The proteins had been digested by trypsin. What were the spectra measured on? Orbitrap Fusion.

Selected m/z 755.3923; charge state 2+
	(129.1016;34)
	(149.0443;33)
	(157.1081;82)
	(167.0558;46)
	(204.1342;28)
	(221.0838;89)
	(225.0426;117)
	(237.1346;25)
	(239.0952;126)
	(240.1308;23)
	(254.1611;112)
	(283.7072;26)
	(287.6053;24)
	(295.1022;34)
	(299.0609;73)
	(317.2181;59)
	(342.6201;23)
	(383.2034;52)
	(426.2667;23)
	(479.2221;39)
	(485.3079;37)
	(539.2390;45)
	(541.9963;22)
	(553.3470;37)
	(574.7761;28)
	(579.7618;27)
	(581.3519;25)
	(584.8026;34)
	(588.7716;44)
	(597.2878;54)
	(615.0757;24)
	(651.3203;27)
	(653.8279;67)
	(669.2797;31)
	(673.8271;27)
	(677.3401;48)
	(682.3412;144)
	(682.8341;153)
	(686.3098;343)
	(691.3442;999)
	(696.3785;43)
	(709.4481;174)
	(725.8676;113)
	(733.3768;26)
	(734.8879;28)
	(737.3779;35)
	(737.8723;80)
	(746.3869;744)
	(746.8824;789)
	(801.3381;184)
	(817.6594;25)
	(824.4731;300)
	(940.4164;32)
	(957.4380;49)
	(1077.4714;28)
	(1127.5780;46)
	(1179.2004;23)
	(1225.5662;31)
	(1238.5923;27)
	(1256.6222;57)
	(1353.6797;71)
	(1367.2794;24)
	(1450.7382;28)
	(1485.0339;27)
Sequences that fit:
1. RPETSDDRHVLGK | near certain, 99%
Mods: none | Elemental formula: C62H104N22O22 | Calculated monoisotopic mass: 1508.7696 Da | Matched intensity: 58% | Bond coverage: 9 of 12 | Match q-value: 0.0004
Fragment assignments:
204.1342 → y2+ +GK
317.2181 → y3+ +L
553.3470 → y5+ +HV
709.4481 → y6+ +R
824.4731 → y7+ +D
1127.5780 → y10+ +TSD
1256.6222 → y11+ +E
1353.6797 → y12+ +P
677.3401 → y12++
254.1611 → b2+ +RP
383.2034 → b3+ +E
686.3098 → b6+ +TSD
801.3381 → b7+ +D
957.4380 → b8+ +R
479.2221 → b8++
597.2878 → b10++ +HV
653.8279 → b11++ +L
682.3412 → b12++ +G
129.1016 → y1-H2O+
237.1346 → b2-NH3+
669.2797 → b6-NH3+
940.4164 → b8-NH3+
1077.4714 → b9-NH3+
539.2390 → b9-NH3++
588.7716 → b10-NH3++
673.8271 → b12-NH3++
746.3869 → precursor-H2O++
746.8824 → precursor-NH3++